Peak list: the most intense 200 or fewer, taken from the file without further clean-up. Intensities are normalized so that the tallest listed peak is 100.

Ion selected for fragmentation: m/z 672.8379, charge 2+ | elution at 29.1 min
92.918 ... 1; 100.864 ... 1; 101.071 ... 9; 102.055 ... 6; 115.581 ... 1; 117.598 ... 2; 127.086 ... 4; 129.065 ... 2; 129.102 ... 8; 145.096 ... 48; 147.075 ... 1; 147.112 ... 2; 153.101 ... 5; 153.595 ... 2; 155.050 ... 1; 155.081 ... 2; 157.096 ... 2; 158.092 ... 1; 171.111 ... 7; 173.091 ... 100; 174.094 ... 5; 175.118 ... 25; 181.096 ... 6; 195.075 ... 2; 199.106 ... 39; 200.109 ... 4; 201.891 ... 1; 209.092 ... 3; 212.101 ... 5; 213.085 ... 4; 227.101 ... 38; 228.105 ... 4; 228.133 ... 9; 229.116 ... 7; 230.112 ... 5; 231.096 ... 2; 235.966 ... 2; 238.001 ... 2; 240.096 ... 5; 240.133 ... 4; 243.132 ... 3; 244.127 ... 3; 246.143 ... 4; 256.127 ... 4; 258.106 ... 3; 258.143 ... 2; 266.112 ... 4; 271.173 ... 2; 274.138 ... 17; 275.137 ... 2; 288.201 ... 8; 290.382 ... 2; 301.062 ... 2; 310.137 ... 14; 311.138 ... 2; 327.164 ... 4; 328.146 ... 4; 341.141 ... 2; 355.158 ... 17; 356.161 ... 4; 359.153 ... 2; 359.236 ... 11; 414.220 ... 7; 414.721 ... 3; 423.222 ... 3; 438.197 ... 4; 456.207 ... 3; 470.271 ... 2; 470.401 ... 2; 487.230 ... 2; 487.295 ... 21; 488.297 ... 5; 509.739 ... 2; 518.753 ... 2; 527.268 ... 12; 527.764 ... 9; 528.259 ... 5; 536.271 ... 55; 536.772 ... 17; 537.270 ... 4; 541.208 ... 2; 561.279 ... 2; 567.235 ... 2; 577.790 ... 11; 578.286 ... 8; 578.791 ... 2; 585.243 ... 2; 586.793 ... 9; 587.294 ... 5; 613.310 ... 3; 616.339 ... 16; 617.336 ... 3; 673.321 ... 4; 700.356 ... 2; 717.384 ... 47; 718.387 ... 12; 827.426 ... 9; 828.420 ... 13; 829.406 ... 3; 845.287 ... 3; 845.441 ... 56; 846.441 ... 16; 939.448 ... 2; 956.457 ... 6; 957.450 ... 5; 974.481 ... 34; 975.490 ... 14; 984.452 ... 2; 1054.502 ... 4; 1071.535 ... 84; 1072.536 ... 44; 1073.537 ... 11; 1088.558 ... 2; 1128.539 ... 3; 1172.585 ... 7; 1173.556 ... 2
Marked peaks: 175.118: y1 +R, 288.201: y2 +L, 359.236: y3 +A, 487.295: y4 +Q, 616.339: y5 +E, 717.384: y6 +T, 845.441: y7 +Q, 423.222: y7++, 974.481: y8 +E, 1071.535: y9 +P, 536.271: y9++, 1172.585: y10 +T, 586.793: y10++, 173.091: b2 +TA, 274.138: b3 +T, 158.092: y1-NH3, 271.173: y2-NH3, 470.271: y4-NH3, 700.356: y6-NH3, 827.426: y7-H2O, 828.420: y7-NH3, 414.220: y7-H2O++, 1054.502: y9-NH3, 527.268: y9-H2O++, 577.790: y10-H2O++, 613.310: y11-H2O++, 155.081: b2-H2O, 256.127: b3-H2O, 145.096: a2, 246.143: a3, 171.111: internal-TP-CO, 181.096: internal-TP-H2O, 199.106: internal-TP, 209.092: internal-PE-H2O, 212.101: internal-QT-H2O, 213.085: internal-TE-H2O, 227.101: internal-PE, 230.112: internal-QT, 231.096: internal-TE, 240.096: internal-EQ-H2O, 258.106: internal-EQ, 310.137: internal-TPE-H2O, 328.146: internal-TPE, 341.141: internal-EQT-H2O, 355.158: internal-PEQ, 359.153: internal-EQT, 456.207: internal-TPEQ, 101.071: Q immonium, 102.055: E immonium, 174.094: b2 iso1, 200.109: internal-TP iso1, 228.105: internal-PE iso1, 311.138: internal-TPE-H2O iso1, 356.161: internal-PEQ iso1, 414.721: y7-H2O++ iso1, 488.297: y4 iso1, 536.772: y9++ iso1, 537.270: y9++ iso2, 587.294: y10++ iso1, 718.387: y6 iso1, 846.441: y7 iso1, 975.490: y8 iso1, 1072.536: y9 iso1, 1073.537: y9 iso2
Assignment: TATPEQTEQALR
Reliability: near certain
PTMs: none
Elemental formula: C55H93N17O22
Monoisotopic mass: 1343.6681 Da
Precursor mass error: -5.1 ppm
Explained intensity: 86%
Taxon: Nitrospira moscoviensis
Order taken from the database: T1-A2

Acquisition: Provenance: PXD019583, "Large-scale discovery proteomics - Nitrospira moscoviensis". Sample origin: Nitrospira moscoviensis. Experimental condition: run type: fraction series; strain: M-1; genome: NZ_CP011801.1; material: cells; medium: NOB mineral salts medium with nitrite; setting: membrane bioreactor, steady state; extract: soluble protein fraction, high pH reversed-phase fractionated; fraction: high pH fraction 1. The proteins were cleaved with trypsin. For these measurements the instrument was Q Exactive.